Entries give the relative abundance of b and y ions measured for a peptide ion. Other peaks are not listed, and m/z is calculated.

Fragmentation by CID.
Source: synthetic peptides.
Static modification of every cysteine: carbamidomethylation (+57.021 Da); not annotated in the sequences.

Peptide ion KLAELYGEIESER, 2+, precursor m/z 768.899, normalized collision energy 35
1. 242.186:2 (b2)
2. 304.162:1 (y2)
3. 313.223:3 (b3)
4. 391.194:13 (y3)
5. 442.266:6 (b4)
6. 509.284:1 (b9 2+)
7. 520.236:13 (y4)
8. 555.350:17 (b5)
9. 617.322:1 (b11 2+)
10. 633.320:23 (y5)
11. 648.309:2 (y11 2+)
12. 704.851:3 (y12 2+)
13. 718.413:26 (b6)
14. 762.363:6 (y6)
15. 775.435:1 (b7)
16. 819.384:83 (y7)
17. 904.477:10 (b8)
18. 982.448:100 (y8)
19. 1017.562:8 (b9)
20. 1095.532:41 (y9)
21. 1146.604:10 (b10)
22. 1224.574:19 (y10)
23. 1295.611:44 (y11)
24. 1362.679:6 (b12)
25. 1408.695:19 (y12)

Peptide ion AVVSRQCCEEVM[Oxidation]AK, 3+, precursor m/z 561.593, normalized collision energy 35
1. 171.113:3 (b2)
2. 270.181:2 (b3)
3. 401.205:2 (b7 2+)
4. 464.254:2 (y4)
5. 481.221:2 (b8 2+)
6. 513.314:1 (b5)
7. 521.704:2 (y8 2+)
8. 545.742:3 (b9 2+)
9. 585.733:1 (y9 2+)
10. 593.296:3 (y5)
11. 610.263:3 (b10 2+)
12. 663.784:2 (y10 2+)
13. 707.300:28 (y11 2+)
14. 722.339:3 (y6)
15. 756.834:100 (y12 2+)
16. 882.370:2 (y7)

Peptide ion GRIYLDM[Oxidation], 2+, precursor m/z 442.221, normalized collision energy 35
1. 166.053:32 (y1)
2. 214.130:5 (b2)
3. 245.642:3 (b4 2+)
4. 281.080:65 (y2)
5. 327.214:10 (b3)
6. 359.698:3 (b6 2+)
7. 394.164:30 (y3)
8. 413.710:5 (y6 2+)
9. 490.277:47 (b4)
10. 557.228:8 (y4)
11. 603.361:100 (b5)
12. 670.312:8 (y5)
13. 718.388:69 (b6)

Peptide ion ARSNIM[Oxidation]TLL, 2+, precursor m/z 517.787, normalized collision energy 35
1. 215.114:2 (b4 2+)
2. 245.186:2 (y2)
3. 346.234:2 (y3)
4. 395.697:7 (b7 2+)
5. 429.220:6 (b4)
6. 452.239:100 (b8 2+)
7. 493.269:3 (y4)
8. 542.305:4 (b5)
9. 689.340:7 (b6)
10. 790.388:9 (b7)
11. 903.472:5 (b8)

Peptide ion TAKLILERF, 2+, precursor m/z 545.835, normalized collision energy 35
1. 166.086:2 (y1)
2. 173.092:1 (b2)
3. 301.187:8 (b3)
4. 322.187:8 (y2)
5. 414.271:46 (b4)
6. 451.230:28 (y3)
7. 459.792:67 (y7 2+)
8. 463.295:33 (b8 2+)
9. 495.311:8 (y8 2+)
10. 527.355:23 (b5)
11. 564.314:56 (y4)
12. 640.439:9 (b6)
13. 677.398:100 (y5)
14. 769.482:5 (b7)
15. 790.482:80 (y6)
16. 918.577:9 (y7)
17. 925.583:3 (b8)

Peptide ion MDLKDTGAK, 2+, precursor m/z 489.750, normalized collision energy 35
1. 147.113:2 (y1)
2. 218.150:1 (y2)
3. 246.127:1 (y5 2+)
4. 247.075:13 (b2)
5. 275.171:2 (y3)
6. 310.174:1 (y6 2+)
7. 360.159:5 (b3)
8. 366.716:100 (y7 2+)
9. 376.219:48 (y4)
10. 416.697:2 (b8 2+)
11. 424.230:15 (y8 2+)
12. 603.281:34 (b5)
13. 619.341:18 (y6)
14. 704.328:1 (b6)
15. 732.425:23 (y7)
16. 761.350:1 (b7)
17. 832.387:8 (b8)
18. 847.452:11 (y8)

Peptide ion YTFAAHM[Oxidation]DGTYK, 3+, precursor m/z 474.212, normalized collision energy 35
1. 265.118:15 (b2)
2. 434.187:3 (y7 2+)
3. 468.245:9 (y4)
4. 505.224:10 (y9 2+)
5. 505.705:6 (b9 2+)
6. 578.758:100 (y10 2+)
7. 629.282:35 (y11 2+)
8. 730.308:2 (y6)

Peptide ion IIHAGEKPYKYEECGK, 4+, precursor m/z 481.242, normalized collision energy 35
1. 227.175:2 (b2)
2. 364.234:2 (b3)
3. 391.846:4 (y9 3+)
4. 393.160:1 (y6 2+)
5. 496.566:1 (y12 3+)
6. 520.245:5 (y13 3+)
7. 565.931:100 (y14 3+)
8. 569.324:1 (b10 2+)
9. 587.266:10 (y9 2+)
10. 603.626:19 (y15 3+)
11. 621.336:2 (b6)
12. 622.250:2 (y5)
13. 651.313:1 (y10 2+)
14. 744.345:2 (y12 2+)
15. 779.864:3 (y13 2+)
16. 785.313:1 (y6)

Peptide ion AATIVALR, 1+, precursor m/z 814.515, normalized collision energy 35
1. 244.129:14 (b3)
2. 288.203:11 (y2)
3. 357.213:63 (b4)
4. 359.240:26 (y3)
5. 456.282:77 (b5)
6. 458.309:40 (y4)
7. 527.319:100 (b6)
8. 571.393:34 (y5)
9. 640.403:26 (b7)
10. 672.440:23 (y6)

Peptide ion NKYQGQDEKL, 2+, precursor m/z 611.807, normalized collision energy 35
1. 243.145:18 (b2)
2. 260.197:8 (y2)
3. 360.177:1 (b6 2+)
4. 389.239:46 (y3)
5. 406.208:19 (b3)
6. 409.206:1 (y7 2+)
7. 482.212:4 (b8 2+)
8. 504.266:15 (y4)
9. 534.267:20 (b4)
10. 546.259:35 (b9 2+)
11. 554.785:89 (y9 2+)
12. 591.289:4 (b5)
13. 632.325:2 (y5)
14. 689.346:35 (y6)
15. 719.347:10 (b6)
16. 817.405:28 (y7)
17. 834.374:100 (b7)
18. 963.417:45 (b8)
19. 980.468:84 (y8)
20. 1091.512:4 (b9)

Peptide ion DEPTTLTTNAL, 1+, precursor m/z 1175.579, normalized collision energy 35
1. 519.277:4 (y5)
2. 632.361:4 (y6)
3. 657.309:12 (b6)
4. 733.409:4 (y7)
5. 758.357:11 (b7)
6. 859.404:9 (b8)
7. 931.509:44 (y9)
8. 973.447:17 (b9)
9. 1044.484:100 (b10)
10. 1060.552:1 (y10)

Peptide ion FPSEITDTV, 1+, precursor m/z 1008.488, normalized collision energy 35
1. 332.160:2 (b3)
2. 435.209:1 (y4)
3. 461.203:14 (b4)
4. 548.293:3 (y5)
5. 574.287:42 (b5)
6. 675.335:15 (b6)
7. 677.335:6 (y6)
8. 764.367:1 (y7)
9. 790.362:100 (b7)
10. 861.420:7 (y8)
11. 891.409:39 (b8)

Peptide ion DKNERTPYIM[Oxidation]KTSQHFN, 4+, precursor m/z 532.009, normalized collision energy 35
1. 209.098:4 (y3 2+)
2. 244.129:4 (b2)
3. 280.129:10 (y2)
4. 281.144:2 (b7 3+)
5. 322.162:2 (b5 2+)
6. 358.172:4 (b3)
7. 367.167:5 (y6 2+)
8. 372.685:2 (b6 2+)
9. 373.193:2 (b9 3+)
10. 417.188:4 (y3)
11. 422.205:3 (b10 3+)
12. 431.214:3 (y7 2+)
13. 461.224:3 (y11 3+)
14. 464.903:3 (b11 3+)
15. 487.215:24 (b4)
16. 494.906:18 (y12 3+)
17. 498.585:2 (b12 3+)
18. 545.247:7 (y4)
19. 546.940:5 (y13 3+)
20. 559.285:18 (b9 2+)
21. 561.274:3 (y9 2+)
22. 570.282:4 (b14 3+)
23. 589.954:13 (y14 3+)
24. 615.969:100 (b15 3+)
25. 627.969:78 (y15 3+)
26. 632.279:23 (y5)
27. 642.806:3 (y10 2+)
28. 643.316:10 (b5)
29. 670.667:16 (y16 3+)
30. 691.332:9 (y11 2+)
31. 696.851:16 (b11 2+)
32. 733.326:11 (y6)
33. 741.856:2 (y12 2+)
34. 744.363:3 (b6)
35. 861.421:2 (y7)
36. 1004.480:1 (b8)
37. 1117.564:1 (b9)

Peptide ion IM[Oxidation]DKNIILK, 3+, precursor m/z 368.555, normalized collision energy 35
1. 147.113:12 (y1)
2. 187.144:3 (y3 2+)
3. 243.686:11 (y4 2+)
4. 260.197:22 (y2)
5. 261.127:11 (b2)
6. 300.708:13 (y5 2+)
7. 309.649:4 (b5 2+)
8. 373.281:22 (y3)
9. 376.154:3 (b3)
10. 422.269:48 (y7 2+)
11. 479.276:3 (b8 2+)
12. 486.365:16 (y4)
13. 495.786:100 (y8 2+)
14. 504.249:11 (b4)
15. 600.408:3 (y5)
16. 618.292:10 (b5)
17. 731.376:7 (b6)
18. 844.460:2 (b7)